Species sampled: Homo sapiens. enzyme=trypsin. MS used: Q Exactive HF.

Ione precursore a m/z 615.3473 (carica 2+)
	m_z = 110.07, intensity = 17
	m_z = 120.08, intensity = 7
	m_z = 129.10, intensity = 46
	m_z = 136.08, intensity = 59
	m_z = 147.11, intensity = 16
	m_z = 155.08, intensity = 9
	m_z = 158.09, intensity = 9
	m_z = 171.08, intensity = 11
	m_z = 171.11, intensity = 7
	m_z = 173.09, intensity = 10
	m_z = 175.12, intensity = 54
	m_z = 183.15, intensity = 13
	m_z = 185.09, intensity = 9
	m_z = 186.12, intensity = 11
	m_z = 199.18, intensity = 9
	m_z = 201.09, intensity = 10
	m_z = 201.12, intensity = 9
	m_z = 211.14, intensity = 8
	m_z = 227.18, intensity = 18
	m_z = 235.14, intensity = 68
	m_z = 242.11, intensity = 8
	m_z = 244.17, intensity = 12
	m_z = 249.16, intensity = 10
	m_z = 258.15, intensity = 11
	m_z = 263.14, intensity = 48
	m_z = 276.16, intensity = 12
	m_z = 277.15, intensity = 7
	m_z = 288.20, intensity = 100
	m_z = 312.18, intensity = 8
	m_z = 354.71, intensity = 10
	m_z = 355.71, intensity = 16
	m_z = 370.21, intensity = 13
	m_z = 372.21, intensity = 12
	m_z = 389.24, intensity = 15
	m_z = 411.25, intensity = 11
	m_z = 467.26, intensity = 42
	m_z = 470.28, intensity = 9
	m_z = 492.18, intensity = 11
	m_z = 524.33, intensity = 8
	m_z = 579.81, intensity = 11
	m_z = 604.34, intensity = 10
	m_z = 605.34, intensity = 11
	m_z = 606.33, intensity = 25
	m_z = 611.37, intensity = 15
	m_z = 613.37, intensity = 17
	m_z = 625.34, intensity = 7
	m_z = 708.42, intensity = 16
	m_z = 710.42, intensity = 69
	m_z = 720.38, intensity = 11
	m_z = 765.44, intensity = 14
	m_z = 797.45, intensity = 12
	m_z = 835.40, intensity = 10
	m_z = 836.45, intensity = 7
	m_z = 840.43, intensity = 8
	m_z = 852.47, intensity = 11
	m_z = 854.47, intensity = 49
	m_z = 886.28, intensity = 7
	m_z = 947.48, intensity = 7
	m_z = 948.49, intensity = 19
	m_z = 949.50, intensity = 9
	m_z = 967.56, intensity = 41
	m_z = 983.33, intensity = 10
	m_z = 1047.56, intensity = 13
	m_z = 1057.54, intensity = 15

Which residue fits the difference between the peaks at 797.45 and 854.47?
The interval measures 57.02 and matches glycine (G), residue mass 57.02.

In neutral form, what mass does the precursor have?
Subtract 1.00728 from the m/z and multiply the result by 2: 1228.680 Da.

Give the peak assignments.
710.42 [y7], 235.14 [a2], 136.08 [Y immonium], 854.47 [y9], 263.14 [b2], 129.10 [y1-18], 467.26 [int PPSGK], 967.56 [y10], 613.37 [y6], 147.11 [y1], 355.71 [y7^2], 370.21 [int PSGK], 244.17 [y2], 797.45 [y8], 258.15 [int LGS], 242.11 [int GSP], 840.43 [b9-18]

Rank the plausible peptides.
- VYLGSPPSGKPK, probability 0.99

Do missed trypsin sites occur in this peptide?
No site was missed.

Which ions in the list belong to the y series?
y1, y2, y6, y7, y8, y9 and y10.

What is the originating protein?
Laminin subunit alpha-3 (LAMA3, Q16787), residues 3106 to 3117.